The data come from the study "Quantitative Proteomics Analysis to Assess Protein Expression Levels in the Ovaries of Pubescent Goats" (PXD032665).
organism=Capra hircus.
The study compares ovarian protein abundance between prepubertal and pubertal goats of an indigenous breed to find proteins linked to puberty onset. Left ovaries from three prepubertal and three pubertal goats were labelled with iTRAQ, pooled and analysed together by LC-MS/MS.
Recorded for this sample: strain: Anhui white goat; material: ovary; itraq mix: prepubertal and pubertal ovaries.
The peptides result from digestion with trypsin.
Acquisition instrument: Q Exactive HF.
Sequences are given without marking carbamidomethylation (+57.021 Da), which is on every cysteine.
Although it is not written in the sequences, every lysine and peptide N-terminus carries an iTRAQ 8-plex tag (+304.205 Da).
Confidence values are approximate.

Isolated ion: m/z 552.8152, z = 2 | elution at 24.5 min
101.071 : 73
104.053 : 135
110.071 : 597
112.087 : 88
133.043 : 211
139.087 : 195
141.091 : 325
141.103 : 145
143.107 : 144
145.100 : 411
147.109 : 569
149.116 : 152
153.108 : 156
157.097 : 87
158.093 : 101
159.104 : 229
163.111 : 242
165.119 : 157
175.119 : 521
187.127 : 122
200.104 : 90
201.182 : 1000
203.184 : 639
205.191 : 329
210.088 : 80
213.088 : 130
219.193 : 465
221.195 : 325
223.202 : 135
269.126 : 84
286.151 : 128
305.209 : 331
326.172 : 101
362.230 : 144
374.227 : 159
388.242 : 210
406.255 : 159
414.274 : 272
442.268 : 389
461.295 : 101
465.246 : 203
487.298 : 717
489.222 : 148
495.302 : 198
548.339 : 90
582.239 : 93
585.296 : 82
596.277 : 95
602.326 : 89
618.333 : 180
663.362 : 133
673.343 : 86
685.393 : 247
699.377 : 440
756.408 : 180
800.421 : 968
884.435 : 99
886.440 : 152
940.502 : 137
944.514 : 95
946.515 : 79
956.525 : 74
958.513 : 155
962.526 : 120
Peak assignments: 175.119 [y1]; 487.298 [y4]; 602.326 [y5]; 699.377 [y6]; 406.255 [b1]; 618.333 [b3]; 158.093 [y1-NH3]; 286.151 [y2-NH3]; 585.296 [y5-NH3]; 101.071 [Q immonium]; 112.087 [R-NH3 immonium]
Likeliest peptide: TPDIAQR (prob. 95%)
PTMs: only the fixed ones
Calculated mass: 1103.6242 Da
Error: -7.5 ppm
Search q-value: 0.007
Measured neutral mass: 1103.616 Da
Stretches of unproven order: I4-Q6